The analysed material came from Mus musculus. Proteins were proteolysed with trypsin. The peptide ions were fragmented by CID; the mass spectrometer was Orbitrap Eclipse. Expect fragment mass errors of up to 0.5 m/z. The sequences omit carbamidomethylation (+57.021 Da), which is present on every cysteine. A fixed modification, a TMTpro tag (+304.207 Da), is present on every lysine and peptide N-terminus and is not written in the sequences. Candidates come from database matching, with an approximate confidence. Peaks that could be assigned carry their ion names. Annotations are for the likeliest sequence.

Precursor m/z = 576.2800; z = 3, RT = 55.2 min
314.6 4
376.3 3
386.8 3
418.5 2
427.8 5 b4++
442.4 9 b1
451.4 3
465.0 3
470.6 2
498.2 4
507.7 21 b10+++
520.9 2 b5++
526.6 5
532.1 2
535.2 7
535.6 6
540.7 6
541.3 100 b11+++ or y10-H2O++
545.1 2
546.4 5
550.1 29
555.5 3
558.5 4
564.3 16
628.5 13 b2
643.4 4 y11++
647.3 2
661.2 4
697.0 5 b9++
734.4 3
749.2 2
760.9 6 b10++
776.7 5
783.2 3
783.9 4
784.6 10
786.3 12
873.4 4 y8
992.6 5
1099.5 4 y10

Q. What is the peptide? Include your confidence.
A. HWPEWGSHAQTS
Conf.: near certain, 99%

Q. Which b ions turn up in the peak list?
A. b1, b2, b4, b5, b9 and b10.

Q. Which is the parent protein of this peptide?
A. Beta-crystallin A1 (Cryba1, P02525), residues 177 to 188; it is shared, with other genes numbering 1.

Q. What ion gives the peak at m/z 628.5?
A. The peak at m/z 628.5 is b2: the first 2 residues (HW), charge 1+.

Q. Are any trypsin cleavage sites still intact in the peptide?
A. No missed sites.